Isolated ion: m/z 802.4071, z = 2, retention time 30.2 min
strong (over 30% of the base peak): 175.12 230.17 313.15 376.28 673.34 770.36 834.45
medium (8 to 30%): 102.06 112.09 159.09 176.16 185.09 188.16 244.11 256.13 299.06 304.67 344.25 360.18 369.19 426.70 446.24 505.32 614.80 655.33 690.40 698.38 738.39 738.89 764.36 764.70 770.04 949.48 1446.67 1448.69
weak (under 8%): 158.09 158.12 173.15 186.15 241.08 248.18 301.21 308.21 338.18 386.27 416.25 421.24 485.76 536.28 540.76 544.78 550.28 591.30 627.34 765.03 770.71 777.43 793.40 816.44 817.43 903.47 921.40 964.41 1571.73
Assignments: imm(E) (102.06), imm(R-NH3) (112.09), imm(W) (159.09), b2 (185.09), intact tag (230.17), int(GW) (244.11), b3 (256.13), b4 (313.15), y1 (376.28), y2 (505.32), y8-NH3++ (544.78), a6 (627.34), b6 (655.33), y4 (690.40), b7 (770.36), y5 (777.43), p-H2O++ (793.40), y6-H2O (816.44), y6-NH3 (817.43), y6 (834.45), y7 (949.48)
Rank 1: (ac)-AAAGWRDGSGQEK(tmt) (confidence 0.99)
Calculated monoisotopic mass: 1602.7953 Da
Matched intensity: 55%
Bond coverage: 9 of 12
Protein's organism: Mus musculus
Measured neutral mass: 1602.800 Da

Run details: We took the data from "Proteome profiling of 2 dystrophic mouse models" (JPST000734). The origin of the sample is Mus musculus. Conditions of this sample: strain: C57BL/6 background; material: tibialis anterior muscle; health: mixed: healthy and Duchenne muscular dystrophy models; time: 16 weeks of age; multiplexed genotypes: wild type, mdx, mdx52 (3 mice each); fraction: IEF fraction 25. Protein cleavage by trypsin. The peptide ions were fragmented by HCD; the mass spectrometer was Q Exactive.